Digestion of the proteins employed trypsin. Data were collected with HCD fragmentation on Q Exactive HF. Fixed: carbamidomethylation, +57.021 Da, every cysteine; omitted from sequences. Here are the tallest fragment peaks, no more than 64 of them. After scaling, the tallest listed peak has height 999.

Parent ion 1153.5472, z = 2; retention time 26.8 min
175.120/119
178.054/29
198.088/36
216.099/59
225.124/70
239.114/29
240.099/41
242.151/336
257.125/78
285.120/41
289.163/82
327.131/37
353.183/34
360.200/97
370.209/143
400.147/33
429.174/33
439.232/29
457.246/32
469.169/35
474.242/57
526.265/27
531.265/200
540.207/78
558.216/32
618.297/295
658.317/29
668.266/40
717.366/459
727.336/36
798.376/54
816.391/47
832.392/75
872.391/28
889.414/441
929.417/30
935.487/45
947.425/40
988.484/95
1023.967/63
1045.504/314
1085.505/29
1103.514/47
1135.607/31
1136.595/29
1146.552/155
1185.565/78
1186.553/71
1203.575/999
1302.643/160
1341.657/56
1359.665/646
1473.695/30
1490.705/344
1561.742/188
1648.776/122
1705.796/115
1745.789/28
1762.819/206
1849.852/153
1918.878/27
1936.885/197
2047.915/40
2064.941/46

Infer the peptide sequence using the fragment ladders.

With m/z 1153.5472 and charge 2+, the precursor has a neutral mass of 2305.080 Da.

The y ladder begins at 19.018 (water plus a proton) and is read from the C-terminus:
y1 175.120: +156.102 = R
y2 289.163: +114.043 = N
y3 360.200: +71.037 = A
y4 474.242: +114.042 = N
y5 531.265: +57.023 = G
y6 618.297: +87.032 = S
y7 717.366: +99.069 = V
y8 832.392: +115.026 = D
y9 889.414: +57.022 = G
y10 988.484: +99.070 = V
y11 1045.504: +57.020 = G
y12 1146.552: +101.048 = T
y13 1203.575: +57.023 = G
y14 1302.643: +99.068 = V
y15 1359.665: +57.022 = G
y16 1490.705: +131.040 = M
y17 1561.742: +71.037 = A
y18 1648.776: +87.034 = S
y19 1705.796: +57.020 = G
y20 1762.819: +57.023 = G
y21 1849.852: +87.033 = S
y22 1936.885: +87.033 = S
y23 2064.941: +128.056 = Q
Whole peptide (MH+) minus the last y ion: 241.15 = a gap consistent with L/I + Q

b series (read from the N-terminus; start 1.007, a proton):
b2 242.151: +241.144 = a gap consistent with L/I + Q
b3 370.209: +128.058 = Q
b4 457.246: +87.037 = S
b ion 658.317: +201.071 = a gap consistent with N + S
b ion 816.391: +158.074 = a gap consistent with A + S, or G + T
b ion 947.425: +131.034 = M
b ion 1103.514: +156.089 = a gap consistent with R, or G + V

So far the sequence reads (241.144 Da)QSSGGSAMGVGTGVGDVSGNANR, with masses in place of the unread parts.

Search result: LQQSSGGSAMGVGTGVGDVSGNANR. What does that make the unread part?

LQ accounts for the 241.144 gap (calc. 241.143).
The whole peptide comes to 2305.072 Da, against 2305.080 measured.

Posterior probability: 0.99
Peak assignments:
m/z 175.120: y1
m/z 289.163: y2
m/z 360.200: y3
m/z 474.242: y4
m/z 531.265: y5
m/z 618.297: y6
m/z 717.366: y7
m/z 832.392: y8
m/z 889.414: y9
m/z 988.484: y10
m/z 1045.504: y11
m/z 1146.552: y12
m/z 1203.575: y13
m/z 1302.643: y14
m/z 1359.665: y15
m/z 1490.705: y16
m/z 1561.742: y17
m/z 1648.776: y18
m/z 1705.796: y19
m/z 1762.819: y20
m/z 1849.852: y21
m/z 1936.885: y22
m/z 2064.941: y23
m/z 242.151: b2
m/z 370.209: b3
m/z 457.246: b4
m/z 658.317: b7
m/z 816.391: b9
m/z 947.425: b10
m/z 1103.514: b12
m/z 872.391: y9-NH3
m/z 1185.565: y13-H2O
m/z 1186.553: y13-NH3
m/z 1341.657: y15-H2O
m/z 1745.789: y20-NH3
m/z 1918.878: y22-H2O
m/z 2047.915: y23-NH3
m/z 1023.967: y23-H2O^2
m/z 225.124: b2-NH3
m/z 353.183: b3-NH3
m/z 439.232: b4-H2O
m/z 526.265: b5-H2O
m/z 727.336: b8-H2O
m/z 798.376: b9-H2O
m/z 929.417: b10-H2O
m/z 1085.505: b12-H2O
m/z 198.088: int QS-H2O
m/z 216.099: int QS
m/z 257.125: int QQ